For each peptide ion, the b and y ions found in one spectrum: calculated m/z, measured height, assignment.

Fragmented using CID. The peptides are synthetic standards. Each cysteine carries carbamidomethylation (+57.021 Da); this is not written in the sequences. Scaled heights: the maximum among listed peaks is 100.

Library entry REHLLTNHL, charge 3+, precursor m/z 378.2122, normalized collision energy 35
132.10 4 y1
212.11 13 b3²⁺
269.16 42 y2
286.15 5 b2
299.17 4 y5²⁺
325.19 52 b5²⁺
355.71 9 y6²⁺
383.20 2 y3
423.21 100 b3
424.24 30 y7²⁺
432.74 14 b7²⁺
484.25 54 y4
501.27 28 b8²⁺
536.29 28 b4
597.34 39 y5
649.38 2 b5
710.42 3 y6
864.47 3 b7

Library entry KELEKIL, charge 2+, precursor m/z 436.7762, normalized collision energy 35
132.10 5 y1
245.19 25 y2
258.14 8 b2
308.21 5 y5²⁺
371.23 100 b3
373.28 12 y3
500.27 12 b4
502.32 10 y4
615.41 40 y5
628.37 62 b5
741.45 35 b6
744.45 50 y6

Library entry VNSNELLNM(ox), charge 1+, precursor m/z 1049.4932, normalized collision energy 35
393.18 14 y3
506.26 21 y4
544.24 5 b5
635.31 8 y5
657.32 24 b6
749.35 9 y6
770.40 72 b7
836.38 20 y7
884.45 100 b8
950.42 8 y8

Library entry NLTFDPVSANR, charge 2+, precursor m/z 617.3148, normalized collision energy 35
228.13 29 b2
289.16 3 y2
329.18 18 b3
360.20 4 y3
379.69 1 y7²⁺
447.23 13 y4
453.23 1 y8²⁺
476.25 4 b4
503.75 13 y9²⁺
560.29 7 y10²⁺
591.28 31 b5
643.35 52 y6
758.38 41 y7
787.40 9 b7
874.43 2 b8
905.45 62 y8
945.47 3 b9
1006.50 100 y9
1059.51 2 b10

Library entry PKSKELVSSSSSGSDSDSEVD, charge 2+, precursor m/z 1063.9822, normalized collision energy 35
570.32 2 b5
651.25 3 y6
683.41 7 b6
738.86 2 b15²⁺
766.27 1 y7
782.48 38 b7
839.89 22 b17²⁺
853.31 2 y8
869.51 9 b8
883.41 5 b18²⁺
910.33 3 y9
947.93 43 b19²⁺
951.41 2 y19²⁺
956.54 10 b9
997.36 100 y10
1015.46 2 y20²⁺
1043.57 6 b10
1084.39 2 y11
1130.61 5 b11
1171.42 5 y12
1217.64 6 b12
1258.46 4 y13
1274.66 3 b13
1345.49 17 y14
1361.69 3 b14
1444.56 5 y15
1476.72 19 b15
1557.64 1 y16
1563.75 2 b16
1678.78 5 b17
1901.81 2 y19

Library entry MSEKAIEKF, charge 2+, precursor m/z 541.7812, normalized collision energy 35
166.09 9 y1
219.08 9 b2
294.18 27 y2
330.67 2 b6²⁺
348.12 7 b3
368.22 2 y6²⁺
395.19 2 b7²⁺
423.22 22 y3
432.74 10 y7²⁺
459.24 36 b8²⁺
476.22 40 b4
536.31 3 y4
547.25 7 b5
607.34 29 y5
660.34 42 b6
735.44 21 y6
789.38 100 b7
864.48 19 y7
917.48 22 b8
951.51 24 y8

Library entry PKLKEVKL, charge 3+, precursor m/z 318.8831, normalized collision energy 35
130.60 8 y2²⁺
132.10 24 y1
226.15 29 b2
234.17 63 b4²⁺
260.20 13 y2
298.69 24 b5²⁺
308.71 11 y5²⁺
339.24 18 b3
348.23 8 b6²⁺
359.27 21 y3
365.25 53 y6²⁺
412.27 76 b7²⁺
429.29 100 y7²⁺
467.33 13 b4
488.31 24 y4
596.38 8 b5
616.40 11 y5